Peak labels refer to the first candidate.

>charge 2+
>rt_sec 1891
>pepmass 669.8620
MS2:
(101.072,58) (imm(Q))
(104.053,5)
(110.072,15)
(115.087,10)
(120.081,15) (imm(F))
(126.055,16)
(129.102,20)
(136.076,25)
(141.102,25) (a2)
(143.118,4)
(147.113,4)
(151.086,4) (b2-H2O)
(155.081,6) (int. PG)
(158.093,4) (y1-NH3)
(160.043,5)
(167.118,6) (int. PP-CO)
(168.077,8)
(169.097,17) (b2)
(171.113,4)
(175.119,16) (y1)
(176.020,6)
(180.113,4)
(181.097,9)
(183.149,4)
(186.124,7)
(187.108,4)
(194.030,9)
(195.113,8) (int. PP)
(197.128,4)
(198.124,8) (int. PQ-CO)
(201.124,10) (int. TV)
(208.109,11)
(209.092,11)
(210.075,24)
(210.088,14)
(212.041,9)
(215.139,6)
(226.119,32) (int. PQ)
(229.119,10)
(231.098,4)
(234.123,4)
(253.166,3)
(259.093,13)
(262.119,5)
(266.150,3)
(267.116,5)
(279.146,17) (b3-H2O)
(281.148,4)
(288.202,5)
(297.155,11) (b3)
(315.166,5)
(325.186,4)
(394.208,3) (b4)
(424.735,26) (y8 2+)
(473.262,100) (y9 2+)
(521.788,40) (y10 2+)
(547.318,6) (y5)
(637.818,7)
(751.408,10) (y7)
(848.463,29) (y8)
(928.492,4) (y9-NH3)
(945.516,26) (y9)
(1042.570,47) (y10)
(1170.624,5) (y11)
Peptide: APQPPPGFTVTAR 99%
Formula: C61H95N17O17
Calculated mass: 1337.7092 Da
Mass error: +0.2 ppm
Bond coverage: 7 of 12
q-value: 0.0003
Residues the ladder does not order: A1-P2, G7-F8, T9-A12

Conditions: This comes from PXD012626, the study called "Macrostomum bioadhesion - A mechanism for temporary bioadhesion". The material is from Macrostomum lignano. Sample conditions: strain: DV1. The protease used was trypsin. Spectra were recorded on Q Exactive using HCD fragmentation.